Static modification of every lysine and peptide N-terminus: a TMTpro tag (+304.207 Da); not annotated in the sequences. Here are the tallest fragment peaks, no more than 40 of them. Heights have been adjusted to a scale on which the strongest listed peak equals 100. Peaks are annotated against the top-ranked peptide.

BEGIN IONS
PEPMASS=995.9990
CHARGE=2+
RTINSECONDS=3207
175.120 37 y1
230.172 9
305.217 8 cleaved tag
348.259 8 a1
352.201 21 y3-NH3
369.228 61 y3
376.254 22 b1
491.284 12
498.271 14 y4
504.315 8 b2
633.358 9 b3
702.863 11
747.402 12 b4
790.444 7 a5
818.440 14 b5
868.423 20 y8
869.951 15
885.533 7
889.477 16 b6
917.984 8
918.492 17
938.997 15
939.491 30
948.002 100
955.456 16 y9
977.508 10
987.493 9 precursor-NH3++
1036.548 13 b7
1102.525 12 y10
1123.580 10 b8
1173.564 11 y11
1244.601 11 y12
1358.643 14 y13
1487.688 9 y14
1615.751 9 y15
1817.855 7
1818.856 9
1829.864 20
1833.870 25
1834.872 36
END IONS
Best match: AQENAAFSPGSEEPPR
Est. probability: 99%
Modified residues: only the fixed ones
Molecular formula: C79[13C]7H132N22[15N]2O30
Theoretical neutral mass: 1989.9717 Da
Precursor mass error: +5.9 ppm
Share of listed intensity explained: 53%
Bond coverage: 11 of 15

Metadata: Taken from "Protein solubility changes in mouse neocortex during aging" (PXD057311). Species of origin: Mus musculus. Proteolytic enzyme: trypsin. Fragmentation was carried out by HCD, with Orbitrap Exploris 480 as the instrument.